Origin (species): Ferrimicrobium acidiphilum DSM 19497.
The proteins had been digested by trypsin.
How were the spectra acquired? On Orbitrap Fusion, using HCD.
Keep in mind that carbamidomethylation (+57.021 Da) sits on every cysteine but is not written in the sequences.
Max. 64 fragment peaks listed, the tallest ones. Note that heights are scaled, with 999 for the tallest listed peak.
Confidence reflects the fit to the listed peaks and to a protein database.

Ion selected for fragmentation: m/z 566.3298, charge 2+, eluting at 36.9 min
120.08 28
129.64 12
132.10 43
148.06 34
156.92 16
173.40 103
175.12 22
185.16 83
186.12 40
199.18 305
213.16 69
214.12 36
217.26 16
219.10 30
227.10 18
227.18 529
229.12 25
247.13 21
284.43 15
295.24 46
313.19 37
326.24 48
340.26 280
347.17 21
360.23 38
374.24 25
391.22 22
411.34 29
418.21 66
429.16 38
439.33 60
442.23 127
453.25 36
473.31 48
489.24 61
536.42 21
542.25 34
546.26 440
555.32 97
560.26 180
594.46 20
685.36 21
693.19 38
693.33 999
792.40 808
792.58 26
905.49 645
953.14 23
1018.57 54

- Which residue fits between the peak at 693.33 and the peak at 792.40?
  It works out to 99.07, which fits valine (V) (residue mass 99.07).

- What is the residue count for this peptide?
  11 residues long.

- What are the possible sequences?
  LLIVFGAGGER (secure)

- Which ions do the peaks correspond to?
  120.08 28 imm. F
129.64 12 ?
132.10 43 ?
148.06 34 ?
156.92 16 ?
173.40 103 ?
175.12 22 y(1)
185.16 83 int(IV-28)
186.12 40 ?
199.18 305 a(2)
213.16 69 int(IV)
214.12 36 ?
217.26 16 ?
219.10 30 ?
227.10 18 ?
227.18 529 b(2)
229.12 25 ?
247.13 21 ?
284.43 15 ?
295.24 46 ?
313.19 37 ?
326.24 48 int(LIV)
340.26 280 b(3)
347.17 21 ?
360.23 38 int(IVF)
374.24 25 ?
391.22 22 ?
411.34 29 ?
418.21 66 y(4)
429.16 38 ?
439.33 60 b(4)
442.23 127 ?
453.25 36 y(9)^2
473.31 48 int(LIVF)
489.24 61 y(5)
536.42 21 ?
542.25 34 ?
546.26 440 y(6)
555.32 97 ?
560.26 180 ?
594.46 20 ?
685.36 21 ?
693.19 38 ?
693.33 999 y(7)
792.40 808 y(8)
792.58 26 ?
905.49 645 y(9)
953.14 23 ?
1018.57 54 y(10)